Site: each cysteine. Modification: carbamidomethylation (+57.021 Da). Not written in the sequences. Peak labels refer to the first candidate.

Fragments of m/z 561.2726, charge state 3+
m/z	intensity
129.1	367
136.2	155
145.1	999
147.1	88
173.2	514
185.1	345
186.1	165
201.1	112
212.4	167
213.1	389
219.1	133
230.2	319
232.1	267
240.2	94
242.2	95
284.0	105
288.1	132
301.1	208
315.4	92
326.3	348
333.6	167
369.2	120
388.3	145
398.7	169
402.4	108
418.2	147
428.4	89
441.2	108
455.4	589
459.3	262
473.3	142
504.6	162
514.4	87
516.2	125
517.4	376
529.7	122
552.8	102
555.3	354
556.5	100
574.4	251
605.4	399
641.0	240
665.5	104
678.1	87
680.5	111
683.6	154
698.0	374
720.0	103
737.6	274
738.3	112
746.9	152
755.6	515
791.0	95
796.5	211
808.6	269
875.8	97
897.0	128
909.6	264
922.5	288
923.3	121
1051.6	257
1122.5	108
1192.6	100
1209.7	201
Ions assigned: y1 147.1, y3 388.3, y4 459.3, y4 2+ 230.2, y5 574.4, y6 737.6, y7 808.6, y8 922.5, y9 1051.6, y10 1122.5, y11 1209.7, y11 2+ 605.4, y12 2+ 641.0, y13 2+ 698.0, y14 2+ 755.6, y15 2+ 791.0, b2 173.2, b3 288.1, b4 402.4, b5 473.3, y1-H2O 129.1, y9-H2O 2+ 517.4, a2 145.1, immonium Y 136.2, y8 isotope 923.3
Leading candidate: TADNASAENAYDALKK
P(correct): 99%
Also possible: none
Molecular formula: C70H112N20O28
Monoisotopic mass: 1680.7955 Da
Error: +0.3 ppm
Share of listed intensity explained: 52%
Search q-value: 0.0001
Source protein: Chaperone protein ClpB (clpB, B7L2I0)
Neutral mass: 1680.796 Da
Order not shown by the fragments: L14-K15

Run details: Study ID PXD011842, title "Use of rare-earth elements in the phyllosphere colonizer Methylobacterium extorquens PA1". Derived from Methylorubrum extorquens PA1. Conditions of this sample: strain: PA1; material: bacterial cells. The proteins were cleaved with trypsin. How were the spectra acquired? On Orbitrap Fusion, using HCD. Fragment m/z values are accurate only to about 0.5.